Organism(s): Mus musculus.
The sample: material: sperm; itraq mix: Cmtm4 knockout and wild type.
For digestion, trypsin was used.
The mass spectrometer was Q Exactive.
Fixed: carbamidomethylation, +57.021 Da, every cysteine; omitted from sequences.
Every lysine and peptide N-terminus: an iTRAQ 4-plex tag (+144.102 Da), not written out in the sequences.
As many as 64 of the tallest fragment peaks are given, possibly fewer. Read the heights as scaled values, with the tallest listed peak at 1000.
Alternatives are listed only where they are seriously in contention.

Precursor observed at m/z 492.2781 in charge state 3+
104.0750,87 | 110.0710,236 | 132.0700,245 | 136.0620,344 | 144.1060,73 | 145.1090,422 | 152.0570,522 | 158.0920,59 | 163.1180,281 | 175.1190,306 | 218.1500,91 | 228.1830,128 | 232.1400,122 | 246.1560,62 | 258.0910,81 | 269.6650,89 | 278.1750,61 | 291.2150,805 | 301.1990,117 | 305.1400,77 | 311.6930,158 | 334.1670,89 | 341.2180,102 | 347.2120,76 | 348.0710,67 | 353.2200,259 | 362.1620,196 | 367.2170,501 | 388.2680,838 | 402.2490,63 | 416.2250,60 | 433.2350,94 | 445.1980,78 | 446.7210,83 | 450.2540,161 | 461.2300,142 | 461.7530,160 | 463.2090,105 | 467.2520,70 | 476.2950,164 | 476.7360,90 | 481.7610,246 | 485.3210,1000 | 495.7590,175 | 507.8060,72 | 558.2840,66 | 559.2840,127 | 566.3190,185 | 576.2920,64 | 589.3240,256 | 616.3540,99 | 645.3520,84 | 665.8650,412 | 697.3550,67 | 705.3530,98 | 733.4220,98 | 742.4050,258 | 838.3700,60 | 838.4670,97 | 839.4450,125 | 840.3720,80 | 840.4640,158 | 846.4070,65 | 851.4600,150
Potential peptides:
1. GCVKPCPPK	0.99
Modifications: only the fixed ones; Monoisotopic mass: 1473.8161 Da; Intensity explained: 40%; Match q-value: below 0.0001
Annotated peaks:
145.1090	tag ion
291.2150	y1
334.1670	a2
362.1620	b2
367.2170	b4 2+
388.2680	y2
433.2350	a3
461.2300	b3
485.3210	y3
495.7590	b6 2+
507.8060	y6 2+
645.3520	y4
733.4220	b4
742.4050	y5